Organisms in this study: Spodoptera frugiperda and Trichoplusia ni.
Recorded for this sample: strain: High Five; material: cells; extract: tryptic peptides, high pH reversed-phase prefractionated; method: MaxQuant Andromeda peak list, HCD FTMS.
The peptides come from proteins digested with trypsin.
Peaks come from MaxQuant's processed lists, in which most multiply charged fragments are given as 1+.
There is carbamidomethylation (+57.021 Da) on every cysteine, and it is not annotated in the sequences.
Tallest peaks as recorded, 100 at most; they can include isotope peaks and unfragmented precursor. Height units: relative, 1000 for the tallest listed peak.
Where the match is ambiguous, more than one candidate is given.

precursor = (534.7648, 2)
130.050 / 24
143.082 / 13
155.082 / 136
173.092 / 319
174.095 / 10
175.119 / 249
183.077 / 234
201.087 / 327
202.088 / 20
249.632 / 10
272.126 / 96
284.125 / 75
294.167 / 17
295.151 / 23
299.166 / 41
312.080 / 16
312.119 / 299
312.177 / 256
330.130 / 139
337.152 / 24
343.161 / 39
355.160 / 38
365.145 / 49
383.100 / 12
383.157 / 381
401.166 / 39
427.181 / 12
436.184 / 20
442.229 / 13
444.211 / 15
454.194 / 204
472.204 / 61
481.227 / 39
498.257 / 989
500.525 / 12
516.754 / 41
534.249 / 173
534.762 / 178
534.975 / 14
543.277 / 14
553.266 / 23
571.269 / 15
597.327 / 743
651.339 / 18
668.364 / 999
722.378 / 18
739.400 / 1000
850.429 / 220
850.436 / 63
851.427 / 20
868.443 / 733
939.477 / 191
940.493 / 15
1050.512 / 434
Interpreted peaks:
175.119 y1+
312.177 y2+
498.257 y3+
597.327 y4+
299.166 y4++
668.364 y5+
739.400 y6+
868.443 y7+
939.477 y8+
201.087 b2+
330.130 b3+
401.166 b4+
472.204 b5+
571.269 b6+
294.167 y2-H2O+
295.151 y2-NH3+
481.227 y3-NH3+
651.339 y5-NH3+
722.378 y6-NH3+
850.429 y7-H2O+
183.077 b2-H2O+
312.119 b3-H2O+
383.157 b4-H2O+
454.194 b5-H2O+
553.266 b6-H2O+
173.092 a2+
444.211 a5+
543.277 a6+
534.762 precursor++
143.082 int. AA
272.126 int. AEA
343.161 int. AEAA
174.095 a2+ iso1
202.088 b2+ iso1
851.427 y7-H2O+ iso1
Assignment: EAEAAVWHR (confidence 0.99)
Modifications: none | Calculated monoisotopic mass: 1067.5148 Da | Error: +0.2 ppm | Matched intensity: 87% | Cleavages seen: 8 of 8